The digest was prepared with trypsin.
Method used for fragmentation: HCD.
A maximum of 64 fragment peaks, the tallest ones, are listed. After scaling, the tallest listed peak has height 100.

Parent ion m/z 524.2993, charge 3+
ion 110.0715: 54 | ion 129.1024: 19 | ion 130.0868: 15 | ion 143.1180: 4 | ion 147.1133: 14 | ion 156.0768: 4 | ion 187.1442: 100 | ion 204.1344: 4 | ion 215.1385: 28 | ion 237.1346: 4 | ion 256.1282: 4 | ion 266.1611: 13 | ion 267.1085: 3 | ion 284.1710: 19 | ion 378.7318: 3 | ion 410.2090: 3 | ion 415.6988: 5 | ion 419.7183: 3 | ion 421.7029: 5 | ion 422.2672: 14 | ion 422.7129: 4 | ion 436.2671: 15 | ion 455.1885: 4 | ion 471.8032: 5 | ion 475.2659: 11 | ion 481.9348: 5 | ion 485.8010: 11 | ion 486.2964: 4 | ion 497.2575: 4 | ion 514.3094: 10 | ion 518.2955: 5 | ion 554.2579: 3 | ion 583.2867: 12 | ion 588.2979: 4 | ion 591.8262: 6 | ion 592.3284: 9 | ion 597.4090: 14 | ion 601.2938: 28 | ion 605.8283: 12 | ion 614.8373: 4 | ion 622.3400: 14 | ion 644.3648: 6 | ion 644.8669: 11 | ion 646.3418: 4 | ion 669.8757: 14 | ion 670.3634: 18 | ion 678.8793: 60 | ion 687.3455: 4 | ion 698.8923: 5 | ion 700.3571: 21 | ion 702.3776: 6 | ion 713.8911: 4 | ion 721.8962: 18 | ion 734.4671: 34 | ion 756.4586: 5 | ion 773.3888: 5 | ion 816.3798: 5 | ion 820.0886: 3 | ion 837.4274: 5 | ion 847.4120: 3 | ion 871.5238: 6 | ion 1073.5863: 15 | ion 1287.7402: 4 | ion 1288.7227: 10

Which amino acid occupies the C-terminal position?
K, that is, lysine.

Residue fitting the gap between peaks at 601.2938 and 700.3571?
The two peaks differ by 99.0633; this matches valine (V), residue mass 99.0684.

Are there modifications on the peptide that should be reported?
No, there is none to report.

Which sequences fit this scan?
TLLLRHHVSTEHK
Estimated confidence: 0.99

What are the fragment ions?
147.1133 = y_1; 284.1710 = y_2; 601.2938 = y_5; 700.3571 = y_6; 837.4274 = y_7; 622.3400 = y_10(2+); 678.8793 = y_11(2+); 215.1385 = b_2; 597.4090 = b_5; 734.4671 = b_6; 871.5238 = b_7; 436.2671 = b_7(2+); 485.8010 = b_8(2+); 1287.7402 = b_11; 644.3648 = b_11(2+); 129.1024 = y_1-H2O; 130.0868 = y_1-NH3; 266.1611 = y_2-H2O; 583.2867 = y_5-H2O; 410.2090 = y_7-H2O(2+); 669.8757 = y_11-H2O(2+); 670.3634 = y_11-NH3(2+); 187.1442 = a_2; 518.2955 = prec-H2O(3+); 237.1346 = internal HV; 267.1085 = internal EH; 455.1885 = internal STEH; 110.0715 = imm(H)

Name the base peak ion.
The ion a_2 accounts for m/z 187.1442: the first 2 residues (TL), charge 1+, minus CO.

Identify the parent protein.
Zinc finger and BTB domain-containing protein 10 (ZBTB10, Q96DT7), residues 305 to 317.

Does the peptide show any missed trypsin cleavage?
The count is 1, after R5.